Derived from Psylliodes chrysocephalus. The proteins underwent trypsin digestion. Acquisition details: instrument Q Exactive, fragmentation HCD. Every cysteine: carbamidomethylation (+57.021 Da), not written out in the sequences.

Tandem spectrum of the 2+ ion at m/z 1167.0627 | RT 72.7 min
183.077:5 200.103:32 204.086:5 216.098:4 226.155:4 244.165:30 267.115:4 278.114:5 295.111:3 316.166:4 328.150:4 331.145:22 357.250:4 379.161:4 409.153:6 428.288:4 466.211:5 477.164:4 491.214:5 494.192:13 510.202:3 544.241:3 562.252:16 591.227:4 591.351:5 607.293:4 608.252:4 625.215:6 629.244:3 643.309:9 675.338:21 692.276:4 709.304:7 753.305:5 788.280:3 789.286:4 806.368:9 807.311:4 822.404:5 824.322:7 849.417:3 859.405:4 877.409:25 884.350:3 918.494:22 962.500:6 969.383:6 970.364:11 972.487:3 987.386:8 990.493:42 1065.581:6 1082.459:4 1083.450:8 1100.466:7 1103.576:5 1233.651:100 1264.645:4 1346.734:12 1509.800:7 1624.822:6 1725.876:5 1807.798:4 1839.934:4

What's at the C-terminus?
K, that is, lysine.

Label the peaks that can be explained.
- 244.165: y(2) +PK
- 357.250: y(3) +I
- 428.288: y(4) +A
- 591.351: y(5) +Y
- 918.494: y(8) +PTE
- 1233.651: y(11) +PAF
- 1346.734: y(12) +I
- 1509.800: y(13) +Y
- 1624.822: y(14) +D
- 1725.876: y(15) +T
- 1839.934: y(16) +N
- 200.103: b(2) +AQ
- 331.145: b(3) +M
- 608.252: b(5) +YN
- 709.304: b(6) +T
- 824.322: b(7) +D
- 987.386: b(8) +Y
- 1100.466: b(9) +I
- 226.155: y(2)-H2O
- 183.077: b(2)-NH3
- 591.227: b(5)-NH3
- 692.276: b(6)-NH3
- 969.383: b(8)-H2O
- 970.364: b(8)-NH3
- 1082.459: b(9)-H2O
- 1083.450: b(9)-NH3
- 216.098: internal NT
- 267.115: internal MY-CO
- 278.114: internal YN
- 295.111: internal MY
- 316.166: internal PAF
- 328.150: internal PTE
- 379.161: internal YNT
- 409.153: internal MYN
- 491.214: internal PTEY
- 510.202: internal MYNT
- 562.252: internal PTEYA
- 643.309: internal PAFPTE
- 675.338: internal PTEYAI

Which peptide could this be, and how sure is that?
1. AQMYNTDYIPAFPTEYAIPK	high

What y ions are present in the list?
y2, y3, y4, y5, y8, y11, y12, y13, y14, y15 and y16.

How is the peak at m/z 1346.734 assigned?
m/z 1346.734, ion y(12), the last 12 residues (IPAFPTEYAIPK), charge 1+.

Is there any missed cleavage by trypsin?
Count: 0.